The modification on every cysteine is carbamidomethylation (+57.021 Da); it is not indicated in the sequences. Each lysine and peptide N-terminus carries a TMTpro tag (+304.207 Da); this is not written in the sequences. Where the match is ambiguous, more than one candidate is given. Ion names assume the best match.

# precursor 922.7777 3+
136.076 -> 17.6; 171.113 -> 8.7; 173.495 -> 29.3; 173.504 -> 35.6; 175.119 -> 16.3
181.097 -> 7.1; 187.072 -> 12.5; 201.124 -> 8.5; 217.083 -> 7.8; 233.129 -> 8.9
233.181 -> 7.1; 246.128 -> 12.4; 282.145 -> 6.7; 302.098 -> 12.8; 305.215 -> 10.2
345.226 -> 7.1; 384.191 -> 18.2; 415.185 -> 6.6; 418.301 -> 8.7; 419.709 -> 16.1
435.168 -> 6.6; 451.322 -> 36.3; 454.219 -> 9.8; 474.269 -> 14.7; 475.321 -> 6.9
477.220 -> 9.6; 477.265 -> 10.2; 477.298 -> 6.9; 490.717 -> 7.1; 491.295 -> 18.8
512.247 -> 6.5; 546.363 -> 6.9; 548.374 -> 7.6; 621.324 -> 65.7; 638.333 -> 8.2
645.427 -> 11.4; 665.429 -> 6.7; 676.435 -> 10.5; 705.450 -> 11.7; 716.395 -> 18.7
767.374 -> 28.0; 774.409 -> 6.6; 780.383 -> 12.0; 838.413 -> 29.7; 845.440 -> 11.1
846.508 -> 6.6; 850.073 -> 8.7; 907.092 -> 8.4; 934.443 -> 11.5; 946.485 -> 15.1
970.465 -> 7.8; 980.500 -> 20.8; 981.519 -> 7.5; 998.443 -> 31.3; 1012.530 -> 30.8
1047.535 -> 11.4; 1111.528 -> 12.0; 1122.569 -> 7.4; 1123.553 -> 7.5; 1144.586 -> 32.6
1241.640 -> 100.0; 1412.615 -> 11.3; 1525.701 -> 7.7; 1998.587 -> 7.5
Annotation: y11 (1241.640) | y11^2 (621.324) | y10 (1144.586) | b5 (998.443) | b4 (838.413) | b3 (767.374) | b1 (491.295) | y6 (716.395) | y1 (175.119) | y8 (946.485) | y4 (474.269) | internal-GED (302.098) | internal-GE (187.072) | b6 (1111.528) | b5-CH4SO (934.443) | y9 (1047.535) | b9 (1412.615) | y7 (845.440) | whole tag (305.215) | internal-LG (171.113) | b2 (638.333) | b10 (1525.701) | y3 (345.226) | internal-LGED (415.185) | b4-CH4SO (774.409)
Plausible peptides:
1. WM[Oxidation]EACLGEDLPPTTELEEGLR, very high, 99%
Chemical formula: C113[13C]7H189N27[15N]2O41S2 | Error: -3.6 ppm | Bond coverage: 16 of 20 | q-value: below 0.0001 | Neutral mass: 2765.311 Da

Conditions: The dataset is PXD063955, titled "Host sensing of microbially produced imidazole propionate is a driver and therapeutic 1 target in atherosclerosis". Sample from Mus musculus. Cleavage enzyme: trypsin. Data were collected with HCD fragmentation on Orbitrap Fusion.